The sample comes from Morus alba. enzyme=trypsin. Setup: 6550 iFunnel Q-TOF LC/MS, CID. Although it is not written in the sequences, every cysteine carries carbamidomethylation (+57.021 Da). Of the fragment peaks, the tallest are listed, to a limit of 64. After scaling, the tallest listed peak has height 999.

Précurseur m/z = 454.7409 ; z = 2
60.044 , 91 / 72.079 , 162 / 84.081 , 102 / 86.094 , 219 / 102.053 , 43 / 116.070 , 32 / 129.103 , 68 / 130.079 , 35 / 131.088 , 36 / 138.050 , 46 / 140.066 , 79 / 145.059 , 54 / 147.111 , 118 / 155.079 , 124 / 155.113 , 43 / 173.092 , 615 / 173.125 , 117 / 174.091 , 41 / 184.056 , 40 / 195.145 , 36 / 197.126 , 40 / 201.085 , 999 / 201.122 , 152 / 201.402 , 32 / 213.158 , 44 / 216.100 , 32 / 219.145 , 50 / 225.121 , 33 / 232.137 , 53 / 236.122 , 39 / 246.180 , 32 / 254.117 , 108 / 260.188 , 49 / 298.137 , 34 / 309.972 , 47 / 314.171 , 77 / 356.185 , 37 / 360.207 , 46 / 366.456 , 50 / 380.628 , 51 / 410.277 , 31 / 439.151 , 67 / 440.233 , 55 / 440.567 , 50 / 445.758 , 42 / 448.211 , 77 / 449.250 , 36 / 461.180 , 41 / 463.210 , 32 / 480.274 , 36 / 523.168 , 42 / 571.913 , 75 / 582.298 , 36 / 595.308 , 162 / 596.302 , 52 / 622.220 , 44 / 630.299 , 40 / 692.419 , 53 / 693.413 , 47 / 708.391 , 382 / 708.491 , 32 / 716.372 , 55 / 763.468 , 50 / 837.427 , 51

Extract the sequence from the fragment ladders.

With a charge of 2+, the precursor at m/z 454.7409 amounts to 907.467 Da as a neutral molecule.

Starting from water plus a proton (19.018), the y series reads from the C-terminus:
y1 147.111: +128.093 = K
y2 246.180: +99.069 = V
y4 480.274: +234.094 = tentatively A + Y, or F + S, or H + P, order unknown
y5 595.308: +115.034 = D
y6 708.391: +113.083 = L/I
y7 837.427: +129.036 = E
Gap between the last y ion and the whole peptide (MH+): 71.05 = A

The b series goes from the N-terminus, and its starting value is a proton (1.007):
b2 201.085: +200.078 = tentatively A + E, order unknown
b3 314.171: +113.086 = L/I

The steps fix AELD[gap 234.094]VK, where a mass stands for residues that they leave open. Read L as L or I.

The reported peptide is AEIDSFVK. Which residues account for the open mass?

234.094 = SF (calculated 234.100)
Peptide mass: 907.465 Da (calculated).

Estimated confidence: 0.99
Ions assigned:
- b2, 201.085
- a2, 173.092
- y6, 708.391
- L/I immonium, 86.094
- y5, 595.308
- V immonium, 72.079
- y1, 147.111
- K-NH3 immonium, 84.081
- S immonium, 60.044
- b3, 314.171
- y7, 837.427
- E immonium, 102.053
- y4, 480.274
- y2, 246.180